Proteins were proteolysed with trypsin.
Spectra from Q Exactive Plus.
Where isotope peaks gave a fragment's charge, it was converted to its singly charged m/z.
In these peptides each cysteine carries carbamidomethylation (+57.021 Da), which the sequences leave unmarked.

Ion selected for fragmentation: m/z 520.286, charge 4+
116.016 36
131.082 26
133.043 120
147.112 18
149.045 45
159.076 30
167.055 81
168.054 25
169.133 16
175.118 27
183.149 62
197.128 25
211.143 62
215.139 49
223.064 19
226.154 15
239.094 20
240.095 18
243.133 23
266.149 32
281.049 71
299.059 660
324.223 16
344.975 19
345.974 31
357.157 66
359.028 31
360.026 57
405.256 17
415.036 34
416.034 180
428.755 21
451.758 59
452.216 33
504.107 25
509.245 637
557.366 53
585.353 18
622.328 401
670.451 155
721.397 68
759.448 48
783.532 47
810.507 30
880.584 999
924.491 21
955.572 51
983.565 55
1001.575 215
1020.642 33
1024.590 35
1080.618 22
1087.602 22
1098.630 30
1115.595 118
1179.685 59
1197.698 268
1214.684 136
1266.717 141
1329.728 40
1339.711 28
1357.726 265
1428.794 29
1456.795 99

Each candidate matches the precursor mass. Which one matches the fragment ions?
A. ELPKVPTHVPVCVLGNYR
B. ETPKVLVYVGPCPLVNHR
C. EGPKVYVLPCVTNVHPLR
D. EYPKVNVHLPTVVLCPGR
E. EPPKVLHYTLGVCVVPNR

Answer: A

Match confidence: 0.99
Explained peaks: y1 = 175.118, y4 = 509.245, y5 = 622.328, y6 = 721.397, b2 = 243.133, b8²⁺ = 451.758, b9 = 1001.575, b10 = 1098.630, b11 = 1197.698, b12 = 1357.726, b13 = 1456.795, b9-H2O = 983.565, b10-H2O = 1080.618, b11-H2O = 1179.685, b12-H2O = 1339.711, a2 = 215.139, a12 = 1329.728, a13 = 1428.794, int. PVC = 357.157, immonium C(cam) = 133.043